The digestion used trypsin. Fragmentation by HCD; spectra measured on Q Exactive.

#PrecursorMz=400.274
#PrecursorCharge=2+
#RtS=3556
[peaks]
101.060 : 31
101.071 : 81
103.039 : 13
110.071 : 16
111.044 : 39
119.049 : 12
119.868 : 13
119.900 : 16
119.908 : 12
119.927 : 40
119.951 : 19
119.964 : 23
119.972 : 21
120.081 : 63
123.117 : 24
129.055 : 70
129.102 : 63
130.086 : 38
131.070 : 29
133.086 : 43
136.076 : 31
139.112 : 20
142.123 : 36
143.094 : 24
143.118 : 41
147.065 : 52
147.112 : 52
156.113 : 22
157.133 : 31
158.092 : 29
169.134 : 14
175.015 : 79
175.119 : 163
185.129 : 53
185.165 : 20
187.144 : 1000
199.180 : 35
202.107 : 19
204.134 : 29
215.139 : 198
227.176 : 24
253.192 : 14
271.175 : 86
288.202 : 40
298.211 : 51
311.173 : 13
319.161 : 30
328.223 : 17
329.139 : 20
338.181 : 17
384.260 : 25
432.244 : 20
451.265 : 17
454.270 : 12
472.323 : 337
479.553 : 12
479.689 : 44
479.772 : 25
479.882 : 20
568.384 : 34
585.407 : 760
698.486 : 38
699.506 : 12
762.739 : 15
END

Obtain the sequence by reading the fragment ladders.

The precursor m/z of 400.274 at charge 2+ translates to a neutral mass of 798.533 Da.

Start at 19.018 (water plus a proton) and follow the y series from the C-terminus:
y1 175.119: +156.101 = R
y2 288.202: +113.083 = L/I
y4 472.323: +184.121 = possibly A + L/I
y5 585.407: +113.084 = L/I
y6 698.486: +113.079 = L/I
Spacing between the final y ion and MH+: 101.05 = T

b fragments, read from the N-terminus, starting with one proton (1.007):
b2 215.139: +214.132 = possibly L/I + T
b3 328.223: +113.084 = L/I

Sequence with mass gaps: TLL<184.121>LR. L = Leu or Ile.

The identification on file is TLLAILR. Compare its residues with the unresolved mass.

AI weighs 184.121, for the gap of 184.121.
Calculated mass 798.533 Da; observed 798.533 Da.

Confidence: fairly high
Fragment annotation: [(157.133, "int LA-CO"), (158.092, "y1-NH3"), (175.119, "y1"), (185.129, "int LA"), (187.144, "a2"), (199.180, "int LL-CO"), (215.139, "b2"), (227.176, "int LL"), (271.175, "y2-NH3"), (288.202, "y2"), (298.211, "int LLA"), (328.223, "b3"), (384.260, "y3-NH3"), (472.323, "y4"), (568.384, "y5-NH3"), (585.407, "y5"), (698.486, "y6")]